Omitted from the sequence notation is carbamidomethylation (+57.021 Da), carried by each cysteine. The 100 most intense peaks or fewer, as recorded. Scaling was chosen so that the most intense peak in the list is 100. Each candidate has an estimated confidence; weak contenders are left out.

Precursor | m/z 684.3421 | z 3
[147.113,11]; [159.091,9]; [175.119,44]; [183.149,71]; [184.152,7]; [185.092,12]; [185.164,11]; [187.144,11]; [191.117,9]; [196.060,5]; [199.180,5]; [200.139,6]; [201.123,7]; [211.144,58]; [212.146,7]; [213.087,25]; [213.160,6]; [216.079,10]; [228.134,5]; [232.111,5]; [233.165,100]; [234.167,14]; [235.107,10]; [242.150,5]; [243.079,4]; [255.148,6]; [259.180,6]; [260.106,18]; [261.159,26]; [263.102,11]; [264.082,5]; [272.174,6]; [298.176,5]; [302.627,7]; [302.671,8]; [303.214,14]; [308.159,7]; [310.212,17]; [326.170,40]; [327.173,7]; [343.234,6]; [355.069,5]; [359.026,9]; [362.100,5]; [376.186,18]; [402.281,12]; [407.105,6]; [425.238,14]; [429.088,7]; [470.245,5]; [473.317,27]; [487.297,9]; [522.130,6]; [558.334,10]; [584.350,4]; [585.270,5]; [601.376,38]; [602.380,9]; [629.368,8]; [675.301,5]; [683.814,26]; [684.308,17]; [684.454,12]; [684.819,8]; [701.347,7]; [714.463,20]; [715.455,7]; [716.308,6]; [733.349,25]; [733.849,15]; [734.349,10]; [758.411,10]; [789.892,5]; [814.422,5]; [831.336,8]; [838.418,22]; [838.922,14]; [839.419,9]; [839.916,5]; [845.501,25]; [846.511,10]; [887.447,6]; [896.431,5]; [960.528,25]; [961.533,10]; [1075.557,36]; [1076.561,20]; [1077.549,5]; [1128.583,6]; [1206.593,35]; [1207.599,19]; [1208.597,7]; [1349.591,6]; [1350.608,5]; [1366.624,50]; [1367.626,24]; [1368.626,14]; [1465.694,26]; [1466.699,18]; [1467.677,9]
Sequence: LFDPIVCMDDMIQAVKR
Match confidence: 99%
Also possible: n/a
Modifications: only the fixed ones
Share of listed intensity explained: 77%
Backbone bonds with an ion: 15 of 16
Protein's organism: Echinococcus multilocularis
Peaks accounted for: 175.119 (y1 +R) | 303.214 (y2 +K) | 402.281 (y3 +V) | 473.317 (y4 +A) | 601.376 (y5 +Q) | 714.463 (y6 +I) | 845.501 (y7 +M) | 960.528 (y8 +D) | 1075.557 (y9 +D) | 1206.593 (y10 +M) | 1366.624 (y11 +C) | 1465.694 (y12 +V) | 733.349 (y12++) | 789.892 (y13++ +I) | 838.418 (y14++ +P) | 261.159 (b2 +LF) | 376.186 (b3 +D) | 584.350 (y5-NH3) | 1349.591 (y11-NH3) | 675.301 (y11-NH3++) | 233.165 (a2) | 183.149 (int(PI-CO)) | 185.092 (int(DP-CO)) | 185.164 (int(IV-CO)) | 211.144 (int(PI)) | 213.087 (int(DP)) | 213.160 (int(IV)) | 232.111 (int(VC-CO)) | 235.107 (int(FD-CO)) | 242.150 (int(IQ)) | 260.106 (int(VC)) | 263.102 (int(FD)) | 310.212 (int(PIV)) | 326.170 (int(DPI)) | 362.100 (int(MDD)) | 407.105 (int(CMD)) | 425.238 (int(DPIV)) | 470.245 (int(PIVC)) | 522.130 (int(CMDD)) | 716.308 (int(PIVCMD)) | 184.152 (int(PI-CO) M+1) | 212.146 (int(PI) M+1) | 234.167 (a2 M+1) | 327.173 (int(DPI) M+1) | 602.380 (y5 M+1) | 733.849 (y12++ M+1) | 734.349 (y12++ M+2) | 838.922 (y14++ M+1) | 839.419 (y14++ M+2) | 839.916 (y14++ M+3) | 846.511 (y7 M+1) | 961.533 (y8 M+1) | 1076.561 (y9 M+1) | 1207.599 (y10 M+1) | 1208.597 (y10 M+2) | 1367.626 (y11 M+1) | 1368.626 (y11 M+2) | 1466.699 (y12 M+1)

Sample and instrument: Species of origin: Echinococcus multilocularis. Conditions of this sample: material: metacestode vesicle tissue; method: nanoLC C18, Q Exactive, data-dependent label-free. Protein digestion was performed with trypsin. Frag. method: HCD.